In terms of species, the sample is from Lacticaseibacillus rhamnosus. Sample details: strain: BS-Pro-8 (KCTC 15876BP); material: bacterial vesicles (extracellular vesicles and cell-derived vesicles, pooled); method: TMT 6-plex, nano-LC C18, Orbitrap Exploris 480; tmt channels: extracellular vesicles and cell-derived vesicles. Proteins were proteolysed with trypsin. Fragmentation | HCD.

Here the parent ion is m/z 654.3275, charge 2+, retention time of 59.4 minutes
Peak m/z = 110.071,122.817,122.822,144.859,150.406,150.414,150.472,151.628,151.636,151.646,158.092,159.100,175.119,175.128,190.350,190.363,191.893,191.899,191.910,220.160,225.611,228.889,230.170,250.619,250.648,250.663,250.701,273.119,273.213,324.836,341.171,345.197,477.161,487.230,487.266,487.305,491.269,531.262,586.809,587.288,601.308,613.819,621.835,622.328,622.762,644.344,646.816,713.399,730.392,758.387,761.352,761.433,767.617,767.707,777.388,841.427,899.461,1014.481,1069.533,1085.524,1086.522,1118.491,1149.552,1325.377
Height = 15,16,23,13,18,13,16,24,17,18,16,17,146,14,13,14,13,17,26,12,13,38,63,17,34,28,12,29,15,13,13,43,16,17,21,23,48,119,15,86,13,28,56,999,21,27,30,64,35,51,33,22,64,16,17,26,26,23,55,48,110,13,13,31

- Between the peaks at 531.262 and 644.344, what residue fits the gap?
  Delta = 113.082; match: leucine or isoleucine (L/I) (residue mass 113.084).

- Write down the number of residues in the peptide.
  Number of residues: 9.

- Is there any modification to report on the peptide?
  Yes. To be listed: a TMT 6/10/11-plex tag on the N-terminus and oxidation on M6.

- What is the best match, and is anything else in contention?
  - (tmt)-DADINM(ox)LDR (confident)

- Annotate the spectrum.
  158.092: y1-NH3
175.119: y1
230.170: cleaved tag
273.119: y2-NH3
345.197: b1
531.262: b3
622.328: p-CH4SO++
644.344: b4
730.392: a5
758.387: b5
777.388: y6
841.427: b6-CH4SO
899.461: y8-CH4SO
1069.533: b8-CH4SO

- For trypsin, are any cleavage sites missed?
  Missed cleavages: none.